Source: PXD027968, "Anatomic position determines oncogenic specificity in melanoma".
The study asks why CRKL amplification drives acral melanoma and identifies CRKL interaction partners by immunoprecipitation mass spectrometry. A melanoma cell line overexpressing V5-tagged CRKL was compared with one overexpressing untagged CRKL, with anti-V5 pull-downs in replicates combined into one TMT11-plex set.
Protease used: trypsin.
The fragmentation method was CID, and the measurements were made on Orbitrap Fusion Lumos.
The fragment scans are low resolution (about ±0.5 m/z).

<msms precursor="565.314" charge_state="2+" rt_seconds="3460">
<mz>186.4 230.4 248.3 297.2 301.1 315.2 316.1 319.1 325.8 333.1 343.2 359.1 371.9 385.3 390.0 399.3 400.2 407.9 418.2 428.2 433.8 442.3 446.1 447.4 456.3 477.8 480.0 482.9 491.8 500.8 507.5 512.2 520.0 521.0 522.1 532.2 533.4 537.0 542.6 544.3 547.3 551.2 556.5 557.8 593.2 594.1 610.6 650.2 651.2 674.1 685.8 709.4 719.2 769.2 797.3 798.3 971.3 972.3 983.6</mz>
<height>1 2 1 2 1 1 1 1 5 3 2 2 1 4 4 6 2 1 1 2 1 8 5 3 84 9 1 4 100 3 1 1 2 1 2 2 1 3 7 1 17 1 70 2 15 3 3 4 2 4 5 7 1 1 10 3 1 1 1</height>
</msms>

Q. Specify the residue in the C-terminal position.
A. Glutamate, written E.

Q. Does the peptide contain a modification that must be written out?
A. Yes, the following: a TMT 6/10/11-plex tag on the N-terminus.

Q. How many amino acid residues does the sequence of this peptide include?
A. A total of 8 residues.

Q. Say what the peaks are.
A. 333.1 y3; 537.0 y5; 674.1 y6; 343.2 b1; 593.2 b3; 650.2 b4; 797.3 b5; 491.8 b7 2+; 428.2 a2; 456.3 b6 2+ or b2; 556.5 precursor-H2O 2+; 594.1 b3 13C; 651.2 b4 13C; 798.3 b5 13C

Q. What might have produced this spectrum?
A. [TMT6plex]-LLHGFNAE [99%]

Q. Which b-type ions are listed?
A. b1, b3, b4, b5 and b7.